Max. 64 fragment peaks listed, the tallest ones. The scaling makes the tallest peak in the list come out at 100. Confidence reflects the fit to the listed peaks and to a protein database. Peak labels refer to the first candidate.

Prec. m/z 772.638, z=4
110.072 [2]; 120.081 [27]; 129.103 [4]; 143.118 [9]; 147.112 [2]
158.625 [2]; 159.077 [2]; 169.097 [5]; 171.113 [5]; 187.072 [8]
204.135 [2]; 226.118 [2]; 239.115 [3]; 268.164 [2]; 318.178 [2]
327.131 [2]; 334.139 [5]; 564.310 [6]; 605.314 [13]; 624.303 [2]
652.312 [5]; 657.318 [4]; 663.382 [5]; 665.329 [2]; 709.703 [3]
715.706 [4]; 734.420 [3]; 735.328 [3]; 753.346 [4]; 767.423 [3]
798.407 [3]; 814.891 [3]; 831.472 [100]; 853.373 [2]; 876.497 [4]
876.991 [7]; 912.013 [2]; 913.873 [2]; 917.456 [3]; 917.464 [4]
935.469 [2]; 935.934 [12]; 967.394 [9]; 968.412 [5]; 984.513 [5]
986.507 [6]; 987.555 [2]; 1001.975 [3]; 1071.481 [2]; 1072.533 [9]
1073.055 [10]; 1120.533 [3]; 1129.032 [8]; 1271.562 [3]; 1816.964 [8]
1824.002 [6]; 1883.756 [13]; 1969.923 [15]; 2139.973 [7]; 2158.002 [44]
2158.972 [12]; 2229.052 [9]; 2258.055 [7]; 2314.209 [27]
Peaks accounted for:
y1: 147.11
y2: 204.14
y3: 318.18
y5: 564.31
y6: 663.38
y7: 734.42
y8: 831.47
y10: 987.56
y17: 1816.96
b2: 239.12
b7: 652.31
b8: 753.35
b12: 1271.56
b17(2+): 935.93
b17(3+): 624.30
b18: 1969.92
b18(3+): 657.32
b20: 2158.00
b21(2+): 1129.03
y1-H2O: 129.10
b8-H2O: 735.33
b20-H2O: 2139.97
b21-NH3(2+): 1120.53
internal-AV-CO: 143.12
internal-GT: 159.08
internal-PA: 169.10
internal-AV: 171.11
internal-VPA: 268.16
imm(H): 110.07
imm(F): 120.08
Candidate: HTAIDGGTFQNEITDRNVMGVPAVFVNGK
Estimated probability: 0.99
Calculated mass: 3086.5244 Da | Bonds covered: 15 of 28 | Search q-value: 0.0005 | Protein match: Alkyl hydroperoxide reductase subunit F (ahpF, P35340) | Residues: 151-179

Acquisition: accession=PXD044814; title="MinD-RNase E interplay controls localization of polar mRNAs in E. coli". Sample species: Escherichia coli. enzyme=trypsin. Which instrument? Q Exactive Plus. Charge deconvolution was applied to those fragments whose charge was readable.